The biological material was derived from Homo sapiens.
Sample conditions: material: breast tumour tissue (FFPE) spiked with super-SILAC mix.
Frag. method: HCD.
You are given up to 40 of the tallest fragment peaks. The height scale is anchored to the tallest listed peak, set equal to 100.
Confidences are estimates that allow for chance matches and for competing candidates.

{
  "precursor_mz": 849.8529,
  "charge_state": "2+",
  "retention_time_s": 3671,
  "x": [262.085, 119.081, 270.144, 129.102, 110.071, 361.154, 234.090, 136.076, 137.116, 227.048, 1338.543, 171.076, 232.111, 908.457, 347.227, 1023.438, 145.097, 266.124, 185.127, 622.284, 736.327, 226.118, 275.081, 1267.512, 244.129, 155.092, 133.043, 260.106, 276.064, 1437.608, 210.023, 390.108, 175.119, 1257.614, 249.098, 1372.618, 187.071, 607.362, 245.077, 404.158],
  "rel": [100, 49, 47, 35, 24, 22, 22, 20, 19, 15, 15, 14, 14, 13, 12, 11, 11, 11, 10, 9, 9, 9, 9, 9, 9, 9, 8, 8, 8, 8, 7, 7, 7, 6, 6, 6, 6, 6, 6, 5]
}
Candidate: TC[+57.0215]VADESAENC[+57.0215]DKSL (near certain, 99%)
Modifications: carbamidomethylation on C2 and carbamidomethylation on C11; Chemical formula: C65H107N19O30S2; Matched intensity: 39%; Bonds covered: 7 of 14; Protein: Albumin (ALB, P02768); Protein positions: 76-90; Precursor neutral mass: 1697.691 Da
Assigned peaks: {"y3": 347.227, "y5": 622.284, "y6": 736.327, "y9": 1023.438, "y11": 1267.512, "y12": 1338.543, "y13": 1437.608, "b2": 262.085, "b3": 361.154, "a2": 234.090, "int NC[+57.0215]D": 390.108, "int C[+57.0215]DK": 404.158, "Imm-C(cam)": 133.043}